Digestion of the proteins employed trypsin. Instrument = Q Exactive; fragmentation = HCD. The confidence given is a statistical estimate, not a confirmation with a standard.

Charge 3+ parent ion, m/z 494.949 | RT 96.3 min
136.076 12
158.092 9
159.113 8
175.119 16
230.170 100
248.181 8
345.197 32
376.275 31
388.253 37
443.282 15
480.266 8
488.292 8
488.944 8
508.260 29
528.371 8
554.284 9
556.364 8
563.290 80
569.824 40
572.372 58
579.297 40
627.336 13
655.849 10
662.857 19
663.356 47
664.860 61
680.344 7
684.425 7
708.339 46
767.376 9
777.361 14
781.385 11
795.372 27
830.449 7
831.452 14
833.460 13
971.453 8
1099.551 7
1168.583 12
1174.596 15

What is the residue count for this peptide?
9 residues long.

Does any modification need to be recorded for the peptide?
Yes. On the peptide: a TMT 6/10/11-plex tag on the N-terminus and a TMT 6/10/11-plex tag on K9.

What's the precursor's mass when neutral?
It comes to 1481.825 Da, via (m/z − 1.00728) × 3.

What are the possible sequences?
[+229.1629]-DYAESVGRK[+229.1629]
Confidence: confident

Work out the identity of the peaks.
136.08 immonium Y
230.17 intact tag
345.20 b1
376.28 y1
388.25 y5^2
480.27 a2
488.29 y7^2
488.94 precursor-H2O^3
508.26 b2
554.28 b8^2
569.82 y8^2
572.37 y3-NH3
579.30 b3
680.34 a4
708.34 b4
767.38 a5
777.36 b5-H2O
795.37 b5

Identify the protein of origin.
Nuclear receptor coactivator 5 (NCOA5, Q9HCD5), residues 211 to 219.

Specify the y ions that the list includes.
y1, y5, y7 and y8.

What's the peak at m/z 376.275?
You are looking at y1 at m/z 376.275, which corresponds to the last residue (K), charge 1+.

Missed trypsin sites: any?
The peptide has 1, after R8.